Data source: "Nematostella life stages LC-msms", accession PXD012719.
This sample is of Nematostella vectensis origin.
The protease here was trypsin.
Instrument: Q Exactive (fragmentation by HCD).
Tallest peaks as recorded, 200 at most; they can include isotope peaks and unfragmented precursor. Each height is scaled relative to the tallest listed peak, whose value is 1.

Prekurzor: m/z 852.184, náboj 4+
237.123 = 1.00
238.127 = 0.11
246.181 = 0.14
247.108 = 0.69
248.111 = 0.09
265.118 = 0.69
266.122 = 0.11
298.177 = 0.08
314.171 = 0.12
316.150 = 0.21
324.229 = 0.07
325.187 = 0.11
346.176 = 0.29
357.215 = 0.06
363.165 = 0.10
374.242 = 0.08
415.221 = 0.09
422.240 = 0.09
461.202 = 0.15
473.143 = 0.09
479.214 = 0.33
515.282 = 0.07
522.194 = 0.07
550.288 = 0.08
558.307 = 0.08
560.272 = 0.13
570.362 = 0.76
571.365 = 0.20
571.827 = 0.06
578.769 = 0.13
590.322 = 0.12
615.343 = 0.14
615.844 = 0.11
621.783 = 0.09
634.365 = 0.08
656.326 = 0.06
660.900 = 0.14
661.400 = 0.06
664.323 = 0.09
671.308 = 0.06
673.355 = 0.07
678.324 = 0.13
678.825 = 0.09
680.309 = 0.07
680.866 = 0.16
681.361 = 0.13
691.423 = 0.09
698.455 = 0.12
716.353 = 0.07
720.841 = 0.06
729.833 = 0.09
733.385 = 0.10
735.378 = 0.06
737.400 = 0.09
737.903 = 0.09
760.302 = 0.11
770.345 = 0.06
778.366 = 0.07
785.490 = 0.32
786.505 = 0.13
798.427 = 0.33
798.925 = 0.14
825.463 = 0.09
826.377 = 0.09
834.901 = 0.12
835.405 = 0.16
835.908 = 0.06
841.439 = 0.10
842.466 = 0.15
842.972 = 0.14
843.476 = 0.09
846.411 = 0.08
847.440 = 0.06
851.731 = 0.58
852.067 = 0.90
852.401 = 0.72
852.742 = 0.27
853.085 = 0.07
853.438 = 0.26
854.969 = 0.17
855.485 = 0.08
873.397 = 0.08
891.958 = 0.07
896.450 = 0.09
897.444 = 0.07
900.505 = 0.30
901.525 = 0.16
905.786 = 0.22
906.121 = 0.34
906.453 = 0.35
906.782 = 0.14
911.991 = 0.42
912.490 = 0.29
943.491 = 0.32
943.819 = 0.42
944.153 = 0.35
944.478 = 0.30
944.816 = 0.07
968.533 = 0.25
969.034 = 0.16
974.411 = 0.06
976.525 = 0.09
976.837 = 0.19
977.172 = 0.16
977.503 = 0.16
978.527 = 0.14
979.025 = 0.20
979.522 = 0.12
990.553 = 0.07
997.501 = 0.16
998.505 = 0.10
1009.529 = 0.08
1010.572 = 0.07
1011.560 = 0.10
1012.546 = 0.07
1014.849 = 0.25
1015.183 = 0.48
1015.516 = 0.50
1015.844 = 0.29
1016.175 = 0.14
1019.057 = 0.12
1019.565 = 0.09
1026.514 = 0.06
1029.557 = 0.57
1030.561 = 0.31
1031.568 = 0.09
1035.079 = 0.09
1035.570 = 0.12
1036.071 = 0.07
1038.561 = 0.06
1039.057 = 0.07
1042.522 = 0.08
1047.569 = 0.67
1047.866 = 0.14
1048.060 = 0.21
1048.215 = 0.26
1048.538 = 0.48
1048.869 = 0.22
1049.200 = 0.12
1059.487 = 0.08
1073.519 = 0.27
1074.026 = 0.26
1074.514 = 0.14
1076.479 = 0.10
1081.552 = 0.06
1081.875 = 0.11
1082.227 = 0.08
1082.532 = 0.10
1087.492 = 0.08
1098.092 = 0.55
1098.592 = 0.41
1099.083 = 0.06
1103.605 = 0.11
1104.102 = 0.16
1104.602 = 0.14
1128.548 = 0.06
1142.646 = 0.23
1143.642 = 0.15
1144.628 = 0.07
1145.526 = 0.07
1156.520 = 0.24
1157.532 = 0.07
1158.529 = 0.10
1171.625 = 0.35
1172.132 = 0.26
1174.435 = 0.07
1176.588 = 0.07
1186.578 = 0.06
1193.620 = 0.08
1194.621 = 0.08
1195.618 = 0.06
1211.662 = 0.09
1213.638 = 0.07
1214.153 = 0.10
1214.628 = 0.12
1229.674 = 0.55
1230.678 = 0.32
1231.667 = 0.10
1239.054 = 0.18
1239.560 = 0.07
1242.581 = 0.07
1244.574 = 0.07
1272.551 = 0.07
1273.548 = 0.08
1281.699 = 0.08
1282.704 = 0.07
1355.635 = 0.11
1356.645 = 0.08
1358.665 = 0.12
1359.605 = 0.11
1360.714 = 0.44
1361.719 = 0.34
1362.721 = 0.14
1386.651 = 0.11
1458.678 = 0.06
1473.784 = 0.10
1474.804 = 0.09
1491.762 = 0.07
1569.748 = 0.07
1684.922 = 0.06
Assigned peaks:
| m/z | ion |
|---|---|
| 237.12 | a(2) |
| 238.13 | a(2) isotope |
| 246.18 | y(2) |
| 247.11 | b(2)-H2O |
| 248.11 | b(2)-H2O isotope |
| 265.12 | b(2) |
| 266.12 | b(2) isotope |
| 298.18 | int SPL |
| 314.17 | int VDV |
| 316.15 | int TVD |
| 324.23 | int PLI |
| 325.19 | int PVQ |
| 346.18 | b(3)-H2O |
| 357.22 | y(3)-NH3 |
| 374.24 | y(3) |
| 415.22 | int TVDV |
| 461.20 | b(4)-H2O |
| 479.21 | b(4) |
| 515.28 | y(9)++ |
| 560.27 | b(5)-H2O |
| 570.36 | y(5) |
| 571.37 | y(5) isotope |
| 571.83 | y(10)++ |
| 615.34 | y(11)++ |
| 615.84 | y(11)++ isotope |
| 673.36 | b(6)-H2O |
| 680.87 | y(12)++ |
| 698.46 | y(6) |
| 737.40 | y(13)++ |
| 737.90 | y(13)++ isotope |
| 785.49 | y(7) |
| 842.47 | y(15)++ |
| 842.97 | y(15)++ isotope |
| 843.48 | y(15)++ 2nd isotope |
| 900.51 | y(8) |
| 905.79 | y(24)+++ |
| 906.12 | y(24)+++ isotope |
| 906.45 | y(24)+++ 2nd isotope |
| 906.78 | y(24)+++ 3rd isotope |
| 943.49 | y(25)+++ |
| 943.82 | y(25)+++ isotope |
| 944.15 | y(25)+++ 2nd isotope |
| 978.53 | y(18)++ |
| 979.03 | y(18)++ isotope |
| 979.52 | y(18)++ 2nd isotope |
| 1011.56 | y(9)-H2O |
| 1012.55 | y(9)-NH3 |
| 1014.85 | y(27)+++ |
| 1015.18 | y(27)+++ isotope |
| 1015.52 | y(27)+++ 2nd isotope |
| 1015.84 | y(27)+++ 3rd isotope |
| 1029.56 | y(9) |
| 1030.56 | y(9) isotope |
| 1031.57 | y(9) 2nd isotope |
| 1035.08 | y(19)++ |
| 1047.87 | y(28)+++ |
| 1081.55 | y(29)+++ |
| 1103.61 | y(20)++ |
| 1104.10 | y(20)++ isotope |
| 1104.60 | y(20)++ 2nd isotope |
| 1142.65 | y(10) |
| 1143.64 | y(10) isotope |
| 1211.66 | y(11)-H2O |
| 1213.64 | y(22)++ |
| 1229.67 | y(11) |
| 1230.68 | y(11) isotope |
| 1244.57 | b(22)-H2O++ |
| 1360.71 | y(12) |
| 1361.72 | y(12) isotope |
| 1362.72 | y(12) 2nd isotope |
| 1458.68 | b(26)-NH3++ |
| 1473.78 | y(13) |
Likeliest peptide: YTVDVLC(+57.02)EGYHIANSPLIMSIEDSKPVQVK
Est. probability: 0.99
Next best: none
Calculated monoisotopic mass: 3404.6996 Da
Explained intensity: 46%
Backbone bonds with an ion: 22 of 29
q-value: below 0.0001